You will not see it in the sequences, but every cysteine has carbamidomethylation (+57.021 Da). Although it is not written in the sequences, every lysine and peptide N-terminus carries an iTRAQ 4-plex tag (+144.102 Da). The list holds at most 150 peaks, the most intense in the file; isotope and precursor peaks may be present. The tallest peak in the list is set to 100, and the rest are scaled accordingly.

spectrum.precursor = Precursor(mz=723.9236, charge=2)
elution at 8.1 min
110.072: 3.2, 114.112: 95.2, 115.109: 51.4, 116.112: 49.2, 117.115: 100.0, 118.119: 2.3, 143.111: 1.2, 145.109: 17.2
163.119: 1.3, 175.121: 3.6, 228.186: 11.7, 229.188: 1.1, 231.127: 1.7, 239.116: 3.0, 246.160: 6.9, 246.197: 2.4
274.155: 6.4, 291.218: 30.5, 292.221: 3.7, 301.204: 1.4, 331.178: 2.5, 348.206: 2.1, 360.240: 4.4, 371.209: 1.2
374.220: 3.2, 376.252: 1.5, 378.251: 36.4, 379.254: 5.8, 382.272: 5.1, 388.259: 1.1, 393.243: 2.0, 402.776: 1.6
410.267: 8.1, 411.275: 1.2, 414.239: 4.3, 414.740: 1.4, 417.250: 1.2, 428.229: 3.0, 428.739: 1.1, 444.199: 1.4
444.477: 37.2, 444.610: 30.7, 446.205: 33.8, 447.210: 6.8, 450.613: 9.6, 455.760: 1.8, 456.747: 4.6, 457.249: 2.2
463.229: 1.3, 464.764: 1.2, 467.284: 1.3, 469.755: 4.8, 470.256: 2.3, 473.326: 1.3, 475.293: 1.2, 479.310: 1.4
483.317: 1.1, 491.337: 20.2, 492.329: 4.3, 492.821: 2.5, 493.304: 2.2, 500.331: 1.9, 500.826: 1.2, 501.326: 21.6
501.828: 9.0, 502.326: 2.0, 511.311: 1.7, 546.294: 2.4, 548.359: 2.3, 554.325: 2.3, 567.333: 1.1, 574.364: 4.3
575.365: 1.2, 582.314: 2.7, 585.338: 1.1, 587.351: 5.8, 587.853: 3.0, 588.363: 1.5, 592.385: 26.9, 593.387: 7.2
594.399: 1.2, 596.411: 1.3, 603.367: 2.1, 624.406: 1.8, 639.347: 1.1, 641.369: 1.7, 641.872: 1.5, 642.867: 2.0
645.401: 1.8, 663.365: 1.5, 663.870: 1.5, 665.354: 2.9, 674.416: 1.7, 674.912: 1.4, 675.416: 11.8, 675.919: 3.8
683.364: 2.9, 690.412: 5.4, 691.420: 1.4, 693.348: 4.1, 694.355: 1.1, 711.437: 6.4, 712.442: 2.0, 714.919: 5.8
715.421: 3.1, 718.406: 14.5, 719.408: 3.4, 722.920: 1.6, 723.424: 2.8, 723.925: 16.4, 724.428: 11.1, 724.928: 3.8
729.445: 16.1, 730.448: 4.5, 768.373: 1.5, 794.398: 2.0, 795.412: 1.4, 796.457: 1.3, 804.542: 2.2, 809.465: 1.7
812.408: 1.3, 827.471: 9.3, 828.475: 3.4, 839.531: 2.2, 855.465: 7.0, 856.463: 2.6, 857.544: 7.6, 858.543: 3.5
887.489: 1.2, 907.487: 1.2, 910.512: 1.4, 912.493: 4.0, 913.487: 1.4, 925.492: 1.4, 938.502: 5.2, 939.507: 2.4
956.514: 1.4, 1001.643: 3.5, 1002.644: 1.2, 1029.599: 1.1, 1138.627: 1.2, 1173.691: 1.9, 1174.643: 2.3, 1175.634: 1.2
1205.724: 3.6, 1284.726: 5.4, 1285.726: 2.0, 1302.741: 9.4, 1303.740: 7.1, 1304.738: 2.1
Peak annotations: immonium H at 110.072, reporter at 114.112, reporter at 115.109, reporter at 116.112, reporter at 117.115, reporter iso1 at 118.119, whole tag at 145.109, internal HT at 239.116, a1 at 246.160, b1 at 274.155, y1 at 291.218, y1 iso1 at 292.221, b2 at 331.178, y2-H2O at 360.240, y2 at 378.251, y2 iso1 at 379.254, internal KH-CO at 382.272, internal KH at 410.267, internal KH iso1 at 411.275, b3 at 446.205, b3 iso1 at 447.210, b6-H2O++ at 469.755, b6-H2O++ iso1 at 470.256, y3-H2O at 473.326, y3 at 491.337, y6++ at 501.326, y6++ iso1 at 501.828, y6++ iso2 at 502.326, internal GDKH at 582.314, y8++ at 587.351, y8++ iso1 at 587.853, y4 at 592.385, y4 iso1 at 593.387, internal KHTL at 624.406, a4 at 690.412, a4 iso1 at 691.420, y5-H2O at 711.437, y5-H2O iso1 at 712.442, precursor-H2O++ at 714.919, precursor-H2O++ iso1 at 715.421, b4 at 718.406, b4 iso1 at 719.408, precursor++ at 723.925, precursor++ iso1 at 724.428, precursor++ iso2 at 724.928, y5 at 729.445, y5 iso1 at 730.448, a5 at 827.471, a5 iso1 at 828.475, b5 at 855.465, b5 iso1 at 856.463, b6-H2O at 938.502, b6-H2O iso1 at 939.507, b6 at 956.514, y6 at 1001.643, y6 iso1 at 1002.644, b8-H2O at 1138.627, y8 at 1173.691
Interpretation: EGDKHTLSK
Reliability: 99%
Precursor error: +8.5 ppm; Share of listed intensity explained: 71%; Cleavages seen: 8 of 8; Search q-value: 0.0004; Source protein: Protein S100-A6 (S100A6, P06703); Protein positions: 23-31; Taxon: Homo sapiens

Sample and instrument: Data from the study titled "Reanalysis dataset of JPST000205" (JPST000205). Biological source: Homo sapiens. Recorded for this sample: strain: HCT116; material: cells; health: colorectal cancer; itraq mix: metastatic clone (116, 117) vs non-metastatic parent clone (114, 115). Proteolysis was carried out with trypsin. Data were collected on LTQ Orbitrap Velos.